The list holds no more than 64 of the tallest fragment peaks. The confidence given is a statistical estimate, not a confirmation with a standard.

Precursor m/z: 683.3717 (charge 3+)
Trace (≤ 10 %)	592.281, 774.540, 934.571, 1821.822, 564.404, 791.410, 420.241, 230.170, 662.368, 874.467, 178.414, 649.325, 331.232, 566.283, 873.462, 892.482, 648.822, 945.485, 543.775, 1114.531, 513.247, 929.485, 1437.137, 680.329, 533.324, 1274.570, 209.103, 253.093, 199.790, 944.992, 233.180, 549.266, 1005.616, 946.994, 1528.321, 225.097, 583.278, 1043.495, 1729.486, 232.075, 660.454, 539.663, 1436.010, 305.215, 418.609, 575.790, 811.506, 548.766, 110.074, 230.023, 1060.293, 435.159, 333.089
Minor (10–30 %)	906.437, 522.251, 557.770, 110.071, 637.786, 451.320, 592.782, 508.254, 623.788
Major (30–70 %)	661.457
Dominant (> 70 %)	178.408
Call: [TMTpro]-DLEEDHAC[Carbamidomethyl]IPIK[TMTpro]
Confidence: 0.99
Close rivals: n/a
Modified residues: a TMTpro tag on the N-terminus, carbamidomethylation on C8 and a TMTpro tag on K12; Theoretical neutral mass: 2047.0905 Da; Mass error: +1.3 ppm; Matched intensity: 51%; Cleavages seen: 11 of 11; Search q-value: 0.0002; Source protein: Elongation factor 2 (EEF2, P13639); Residues: 560-571; Order not fixed by the main ion series: none
Fragment matches:
110.071	imm(H)
209.103	internal HA
225.097	internal DH-CO
232.075	internal AC[Carbamidomethyl]
253.093	internal DH
305.215	intact tag
331.232	y3 2+
420.241	b1
451.320	y1
513.247	b6-H2O 2+
522.251	b6 2+
533.324	b2
548.766	b7-H2O 2+
549.266	b7-H2O 2+ iso1
557.770	b7 2+
564.404	y2
637.786	b8 2+
661.457	y3
662.368	b3
774.540	y4
791.410	b4
906.437	b5
934.571	y5
1005.616	y6
1043.495	b6
1114.531	b7
1274.570	b8

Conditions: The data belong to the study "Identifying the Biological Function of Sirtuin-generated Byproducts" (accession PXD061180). The biological material was derived from Homo sapiens. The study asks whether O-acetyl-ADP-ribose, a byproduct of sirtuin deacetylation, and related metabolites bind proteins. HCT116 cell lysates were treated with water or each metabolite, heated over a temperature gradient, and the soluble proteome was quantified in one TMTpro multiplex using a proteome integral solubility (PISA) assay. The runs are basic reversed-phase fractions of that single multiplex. Sample conditions: strain: HCT116; material: cell lysate; extract: soluble fraction after 48-58 °C heat gradient; multiplexed treatments: water control, O-acetyl-ADP-ribose, ADP-ribose, nicotinamide, NAD, AMP (1 mM each). Digestion of the proteins employed trypsin. Which instrument and fragmentation? Orbitrap Fusion Lumos and HCD.